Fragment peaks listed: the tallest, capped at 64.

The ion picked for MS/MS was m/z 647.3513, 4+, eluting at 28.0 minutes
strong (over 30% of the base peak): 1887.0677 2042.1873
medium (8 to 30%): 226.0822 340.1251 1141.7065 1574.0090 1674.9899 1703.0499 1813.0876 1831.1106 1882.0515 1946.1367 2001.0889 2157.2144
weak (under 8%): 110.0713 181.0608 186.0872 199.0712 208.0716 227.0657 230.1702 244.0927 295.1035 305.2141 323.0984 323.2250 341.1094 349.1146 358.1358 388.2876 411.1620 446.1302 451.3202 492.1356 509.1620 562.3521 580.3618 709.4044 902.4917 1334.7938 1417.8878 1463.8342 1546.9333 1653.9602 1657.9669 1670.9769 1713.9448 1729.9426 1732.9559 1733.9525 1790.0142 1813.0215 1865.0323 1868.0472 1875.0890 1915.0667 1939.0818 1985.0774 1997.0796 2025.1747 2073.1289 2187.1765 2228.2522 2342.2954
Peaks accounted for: y1 +K[TMTpro] at 451.32; y2 +E at 580.36; y3 +E at 709.40; y4 +K[TMTpro] at 1141.71; y5 +K[TMTpro] at 1574.01; y6 +E at 1703.05; y7 +Q at 1831.11; y8 +D at 1946.14; b2 +EN at 244.09; b3 +N at 358.14; y2-H2O at 562.35; y7-H2O at 1813.09; y9-H2O at 2025.17; b2-H2O at 226.08; b2-NH3 at 227.07; b3-H2O at 340.13; b3-NH3 at 341.11; b4-H2O at 411.16; int(PDQEK[TMTpro]) at 902.49; int(PDQEK[TMTpro]K[TMTpro]) at 1334.79; cleaved tag at 305.21
Candidates, best first: {"ENNADPDQEK[TMTpro]K[TMTpro]EEK[TMTpro]": 0.99}
Modifications: a TMTpro tag on K10, a TMTpro tag on K11 and a TMTpro tag on K14; Error: +0.2 ppm; Share of listed intensity explained: 28%; Cleavages seen: 10 of 13; Observed mass: 2585.376 Da

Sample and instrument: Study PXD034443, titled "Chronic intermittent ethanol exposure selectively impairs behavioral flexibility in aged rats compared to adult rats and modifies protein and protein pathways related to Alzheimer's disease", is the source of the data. This one is from Rattus norvegicus. Conditions of this sample: material: hippocampus; time: young adult (8 weeks old at start); tmt mix: ethanol gavage and water gavage rats; fraction: 13. Protease: trypsin. Spectra from Q Exactive HF.